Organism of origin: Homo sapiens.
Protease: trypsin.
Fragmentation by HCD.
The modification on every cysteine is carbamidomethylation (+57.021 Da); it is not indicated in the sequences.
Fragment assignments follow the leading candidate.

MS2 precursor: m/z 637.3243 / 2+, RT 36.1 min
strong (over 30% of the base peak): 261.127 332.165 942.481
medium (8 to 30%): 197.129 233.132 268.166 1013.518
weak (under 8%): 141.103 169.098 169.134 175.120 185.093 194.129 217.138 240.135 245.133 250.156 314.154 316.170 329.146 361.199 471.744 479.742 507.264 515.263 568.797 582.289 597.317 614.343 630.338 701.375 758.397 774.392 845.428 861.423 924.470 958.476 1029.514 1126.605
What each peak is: 175.120 (y_1 +R), 361.199 (y_2 +W), 614.343 (y_5 +PGV), 701.375 (y_6 +S), 758.397 (y_7 +G), 845.428 (y_8 +S), 942.481 (y_9 +P), 471.744 (y_9^2), 1013.518 (y_10 +A), 507.264 (y_10^2), 1126.605 (y_11 +L), 261.127 (b_2 +M(ox)L), 332.165 (b_3 +A), 597.317 (y_5-NH3), 924.470 (y_9-H2O), 197.129 (b_2-CH4SO), 268.166 (b_3-CH4SO), 314.154 (b_3-H2O), 233.132 (a_2), 141.103 (int(AP-CO)), 169.098 (int(AP)), 185.093 (int(PS)), 329.146 (int(PSGS))
Ranking:
1. M(ox)LAPSGSPGVWR 99%
Molecular formula: C56H88N16O16S
Precursor mass error: +4.4 ppm
Backbone bonds with an ion: 9 of 11
Source protein: Complement component C1q receptor (CD93, Q9NPY3)
Taxon: Homo sapiens
Observed mass: 1272.634 Da
Residues the ladder does not order: P8-V10